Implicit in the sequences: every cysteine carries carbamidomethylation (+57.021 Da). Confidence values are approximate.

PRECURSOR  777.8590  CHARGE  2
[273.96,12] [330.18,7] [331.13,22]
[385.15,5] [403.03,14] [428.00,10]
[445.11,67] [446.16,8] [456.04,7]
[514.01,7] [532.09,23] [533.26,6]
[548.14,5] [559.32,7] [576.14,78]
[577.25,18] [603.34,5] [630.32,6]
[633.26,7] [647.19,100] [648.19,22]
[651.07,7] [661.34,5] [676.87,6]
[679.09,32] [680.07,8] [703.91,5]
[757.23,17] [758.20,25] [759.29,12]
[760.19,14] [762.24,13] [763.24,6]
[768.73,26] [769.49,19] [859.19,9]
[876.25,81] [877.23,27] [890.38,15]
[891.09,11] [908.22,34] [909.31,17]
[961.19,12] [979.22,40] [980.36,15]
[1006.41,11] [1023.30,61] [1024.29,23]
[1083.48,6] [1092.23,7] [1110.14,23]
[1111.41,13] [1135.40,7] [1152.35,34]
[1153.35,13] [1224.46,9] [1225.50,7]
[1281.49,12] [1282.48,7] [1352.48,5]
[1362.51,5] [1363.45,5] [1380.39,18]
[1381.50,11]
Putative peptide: MAAEEFTQAMNGVR, probability 0.99
PTMs: none
Elemental formula: C64H103N19O22S2
Calculated mass: 1553.6966 Da
Matched intensity: 87%
Bonds covered: 10 of 13
From protein: tRNA/tmRNA (uracil-C(5))-methyltransferase (trmA, Q8X723)
Observed mass: 1553.703 Da
Fragment ions: y(3) +GVR at 331.13, y(4) +N at 445.11, y(5) +M at 576.14, y(6) +A at 647.19, y(8) +TQ at 876.25, y(9) +F at 1023.30, y(10) +E at 1152.35, y(11) +E at 1281.49, y(12) +A at 1352.48, y(12)^2 at 676.87, b(4) at 403.03, b(5) +E at 532.09, b(6) +F at 679.09, b(8) +TQ at 908.22, b(9) +A at 979.22, b(10) +M at 1110.14, b(11) +N at 1224.46, b(13) +GV at 1380.39, y(4)-NH3 at 428.00, y(7)-H2O at 757.23, y(7)-NH3 at 758.20, y(8)-NH3 at 859.19, y(10)-NH3 at 1135.40, b(5)-H2O at 514.01, b(8)-NH3 at 891.09, b(9)-H2O at 961.19, b(10)-H2O at 1092.23, b(13)-H2O at 1362.51, b(13)-NH3 at 1363.45, a(6) at 651.07, b(3) or y(2) at 273.96, parent-H2O^2 at 768.73, y(4)+i at 446.16, b(5)+i at 533.26, y(5)+i at 577.25, y(6)+i at 648.19, b(6)+i at 680.07, y(7)-NH3+i at 759.29, y(8)+i at 877.23, b(8)+i at 909.31, b(9)+i at 980.36, y(9)+i at 1024.29, y(10)+i at 1153.35, b(11)+i at 1225.50, y(11)+i at 1282.48, b(13)+i at 1381.50

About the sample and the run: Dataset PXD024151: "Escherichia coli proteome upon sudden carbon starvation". The sample comes from Escherichia coli. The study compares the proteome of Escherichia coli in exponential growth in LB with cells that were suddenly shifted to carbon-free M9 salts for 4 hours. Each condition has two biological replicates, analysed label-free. Recorded for this sample: material: cells. Cleaved with trypsin. The peptide ions were fragmented by CID; the mass spectrometer was LTQ Orbitrap Elite. MS2 resolution: low (0.5 m/z tolerance).